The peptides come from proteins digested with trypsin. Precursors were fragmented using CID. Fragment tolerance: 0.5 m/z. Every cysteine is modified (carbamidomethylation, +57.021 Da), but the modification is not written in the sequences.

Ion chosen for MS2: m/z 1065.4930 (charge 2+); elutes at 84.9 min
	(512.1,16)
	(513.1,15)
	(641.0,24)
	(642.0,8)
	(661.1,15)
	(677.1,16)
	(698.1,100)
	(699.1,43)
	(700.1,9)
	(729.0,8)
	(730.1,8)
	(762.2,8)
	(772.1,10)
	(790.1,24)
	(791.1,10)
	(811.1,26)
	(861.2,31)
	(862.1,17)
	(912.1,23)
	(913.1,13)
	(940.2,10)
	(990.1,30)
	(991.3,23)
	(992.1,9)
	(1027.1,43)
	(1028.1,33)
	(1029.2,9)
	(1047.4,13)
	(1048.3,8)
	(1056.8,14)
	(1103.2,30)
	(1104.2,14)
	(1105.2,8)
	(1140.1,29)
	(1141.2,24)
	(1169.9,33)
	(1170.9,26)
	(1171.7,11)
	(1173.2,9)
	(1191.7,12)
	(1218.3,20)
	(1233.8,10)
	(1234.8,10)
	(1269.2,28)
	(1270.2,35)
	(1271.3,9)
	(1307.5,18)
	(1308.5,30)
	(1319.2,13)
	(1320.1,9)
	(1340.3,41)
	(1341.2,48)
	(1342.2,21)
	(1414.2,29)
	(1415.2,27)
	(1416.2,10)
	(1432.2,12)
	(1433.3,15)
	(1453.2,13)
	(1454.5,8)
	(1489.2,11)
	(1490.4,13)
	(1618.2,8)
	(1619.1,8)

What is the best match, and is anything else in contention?
1. EAFEEAIAELDTLGEDSYK	almost certain, 99%

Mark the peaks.
ion	m/z
y4	512.1
y5	641.0
y5 13C	642.0
b6	677.1
y6	698.1
y6 13C	699.1
a7	762.2
b7-H2O	772.1
b7	790.1
b7 13C	791.1
y7	811.1
b8	861.2
b8 13C	862.1
y8	912.1
y8 13C	913.1
b9	990.1
b9 13C	991.3
y9	1027.1
y9 13C	1028.1
b10	1103.2
b10 13C	1104.2
y10	1140.1
y10 13C	1141.2
b11	1218.3
y11	1269.2
b12	1319.2
b12 13C	1320.1
y12	1340.3

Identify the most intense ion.
m/z 698.1 = y6; the last 6 residues (GEDSYK), charge 1+.